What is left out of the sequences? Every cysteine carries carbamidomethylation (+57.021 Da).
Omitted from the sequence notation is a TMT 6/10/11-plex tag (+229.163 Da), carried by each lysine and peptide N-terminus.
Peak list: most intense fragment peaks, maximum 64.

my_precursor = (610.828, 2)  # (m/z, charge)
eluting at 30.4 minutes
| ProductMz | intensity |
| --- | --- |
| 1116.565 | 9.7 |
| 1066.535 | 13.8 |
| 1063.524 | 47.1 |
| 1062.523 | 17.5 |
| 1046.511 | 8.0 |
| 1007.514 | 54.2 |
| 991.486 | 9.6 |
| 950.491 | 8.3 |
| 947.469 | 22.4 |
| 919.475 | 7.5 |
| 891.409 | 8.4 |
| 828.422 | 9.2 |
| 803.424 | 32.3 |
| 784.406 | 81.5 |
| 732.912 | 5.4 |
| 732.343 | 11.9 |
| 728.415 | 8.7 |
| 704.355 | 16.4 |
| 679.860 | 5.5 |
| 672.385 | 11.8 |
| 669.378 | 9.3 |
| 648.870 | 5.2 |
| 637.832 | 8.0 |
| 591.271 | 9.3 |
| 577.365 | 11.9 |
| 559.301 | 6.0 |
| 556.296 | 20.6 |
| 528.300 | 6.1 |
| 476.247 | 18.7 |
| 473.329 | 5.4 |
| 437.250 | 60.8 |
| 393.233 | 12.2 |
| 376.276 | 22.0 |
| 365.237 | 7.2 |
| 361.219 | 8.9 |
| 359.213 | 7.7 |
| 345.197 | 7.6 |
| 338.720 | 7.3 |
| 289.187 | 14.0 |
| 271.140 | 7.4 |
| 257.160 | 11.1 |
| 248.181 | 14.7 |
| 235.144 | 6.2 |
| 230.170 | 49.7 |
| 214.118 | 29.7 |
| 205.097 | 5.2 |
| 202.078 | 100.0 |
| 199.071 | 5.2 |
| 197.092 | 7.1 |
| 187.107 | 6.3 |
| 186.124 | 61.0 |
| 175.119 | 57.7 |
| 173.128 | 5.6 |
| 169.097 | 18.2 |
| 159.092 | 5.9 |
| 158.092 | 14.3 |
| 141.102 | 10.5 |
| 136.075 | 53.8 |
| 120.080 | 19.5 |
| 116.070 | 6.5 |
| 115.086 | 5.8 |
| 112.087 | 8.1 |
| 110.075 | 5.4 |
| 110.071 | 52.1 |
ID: YYIDYVR (95%)
Mods: only the fixed ones
Elemental formula: C56[13C]4H86N11[15N]O15
Calculated monoisotopic mass: 1219.6440 Da
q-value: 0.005
Neutral mass: 1219.641 Da
Annotation:
175.119: y1
437.250: y3
828.422: y6
393.233: b1
556.296: b2
669.378: b3
784.406: b4
947.469: b5
158.092: y1-NH3
257.160: y2-NH3
365.237: a1
528.300: a2
919.475: a5
112.087: Imm-R-NH3
136.075: Imm-Y
230.170: cleaved tag

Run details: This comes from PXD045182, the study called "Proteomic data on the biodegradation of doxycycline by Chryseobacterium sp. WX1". The biological material was derived from Chryseobacterium sp. P567. Proteolysis: trypsin. Spectra were acquired by HCD fragmentation; the instrument was Orbitrap Exploris 480.